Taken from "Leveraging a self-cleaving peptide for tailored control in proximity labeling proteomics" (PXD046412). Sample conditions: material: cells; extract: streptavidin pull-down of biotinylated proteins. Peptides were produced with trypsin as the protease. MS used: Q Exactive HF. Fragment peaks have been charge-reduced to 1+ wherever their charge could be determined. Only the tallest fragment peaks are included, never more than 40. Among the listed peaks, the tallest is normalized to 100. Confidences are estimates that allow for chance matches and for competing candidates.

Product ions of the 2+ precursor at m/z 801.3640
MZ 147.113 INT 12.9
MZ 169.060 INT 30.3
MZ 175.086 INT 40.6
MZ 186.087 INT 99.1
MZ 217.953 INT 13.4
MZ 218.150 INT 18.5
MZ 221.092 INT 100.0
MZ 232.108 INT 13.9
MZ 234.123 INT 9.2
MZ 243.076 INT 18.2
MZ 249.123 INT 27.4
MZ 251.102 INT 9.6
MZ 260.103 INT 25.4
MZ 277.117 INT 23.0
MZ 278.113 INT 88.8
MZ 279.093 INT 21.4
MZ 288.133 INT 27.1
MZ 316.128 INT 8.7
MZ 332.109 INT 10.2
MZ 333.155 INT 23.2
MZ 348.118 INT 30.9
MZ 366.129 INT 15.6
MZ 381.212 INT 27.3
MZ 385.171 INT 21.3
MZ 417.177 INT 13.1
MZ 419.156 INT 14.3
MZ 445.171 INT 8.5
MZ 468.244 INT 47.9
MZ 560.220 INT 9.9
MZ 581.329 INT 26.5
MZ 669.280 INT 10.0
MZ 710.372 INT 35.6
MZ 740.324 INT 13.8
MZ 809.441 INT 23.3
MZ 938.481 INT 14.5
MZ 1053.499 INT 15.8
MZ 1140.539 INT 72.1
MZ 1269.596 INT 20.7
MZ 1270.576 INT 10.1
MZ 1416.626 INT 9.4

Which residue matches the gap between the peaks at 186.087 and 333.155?
Observed difference: 147.068. Matching residue: phenylalanine (F). Residue mass: 147.068.

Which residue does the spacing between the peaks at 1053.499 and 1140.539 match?
That is a gap of 87.040, so it matches serine (S) (residue mass 87.032).

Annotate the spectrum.
147.113: y1 +K, 218.150: y2 +A, 381.212: y3 +Y, 468.244: y4 +S, 581.329: y5 +L, 710.372: y6 +E, 809.441: y7 +V, 938.481: y8 +E, 1053.499: y9 +D, 1140.539: y10 +S, 186.087: b2 +AN, 333.155: b3 +F, 169.060: b2-NH3, 316.128: b3-NH3, 445.171: b4-NH3, 249.123: internal-FE-CO, 251.102: internal-SY, 277.117: internal-FE, 332.109: internal-ESD

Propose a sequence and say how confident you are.
ANFESDEVELSYAK
ID confidence: very likely
Not ruled out: -

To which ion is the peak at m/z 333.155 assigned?
m/z: 333.155 | Ion: b3 | Description: the first 3 residues (ANF), charge 1+